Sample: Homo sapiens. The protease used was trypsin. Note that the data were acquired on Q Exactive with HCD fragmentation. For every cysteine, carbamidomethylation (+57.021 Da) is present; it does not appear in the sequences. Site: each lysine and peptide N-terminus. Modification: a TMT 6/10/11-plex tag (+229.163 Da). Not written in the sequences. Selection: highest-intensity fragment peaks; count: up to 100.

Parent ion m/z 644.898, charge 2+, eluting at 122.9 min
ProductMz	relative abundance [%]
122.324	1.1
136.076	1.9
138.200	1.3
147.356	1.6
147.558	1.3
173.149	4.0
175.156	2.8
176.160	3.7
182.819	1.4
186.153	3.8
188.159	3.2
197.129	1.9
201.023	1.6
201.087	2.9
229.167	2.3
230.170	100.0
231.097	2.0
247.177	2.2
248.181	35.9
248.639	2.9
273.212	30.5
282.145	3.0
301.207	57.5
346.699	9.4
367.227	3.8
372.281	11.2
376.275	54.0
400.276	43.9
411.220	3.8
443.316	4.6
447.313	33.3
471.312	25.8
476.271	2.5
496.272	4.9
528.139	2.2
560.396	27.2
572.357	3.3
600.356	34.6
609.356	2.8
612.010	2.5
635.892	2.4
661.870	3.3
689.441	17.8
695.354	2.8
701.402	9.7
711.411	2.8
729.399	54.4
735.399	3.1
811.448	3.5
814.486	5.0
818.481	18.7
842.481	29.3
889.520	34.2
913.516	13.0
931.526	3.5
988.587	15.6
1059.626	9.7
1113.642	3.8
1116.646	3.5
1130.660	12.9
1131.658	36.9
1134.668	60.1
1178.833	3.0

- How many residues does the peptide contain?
  Residues: 8.

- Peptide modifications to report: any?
  None to report.

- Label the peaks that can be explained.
  376.275 [y1]; 447.313 [y2]; 560.396 [y3]; 689.441 [y4]; 818.481 [y5]; 889.520 [y6]; 988.587 [y7]; 301.207 [b1]; 400.276 [b2]; 471.312 [b3]; 600.356 [b4]; 729.399 [b5]; 842.481 [b6]; 913.516 [b7]; 273.212 [a1]; 372.281 [a2]; 443.316 [a3]; 572.357 [a4]; 701.402 [a5]; 814.486 [a6]; 635.892 [prec-H2O(2+)]; 201.087 [int AE]; 230.170 [cleaved tag]

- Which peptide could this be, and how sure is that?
  AVAEELAK
ID confidence: 99%

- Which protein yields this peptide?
  FAST kinase domain-containing protein 4 (TBRG4, Q969Z0), residues 624 to 631.

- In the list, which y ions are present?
  y1, y2, y3, y4, y5, y6 and y7.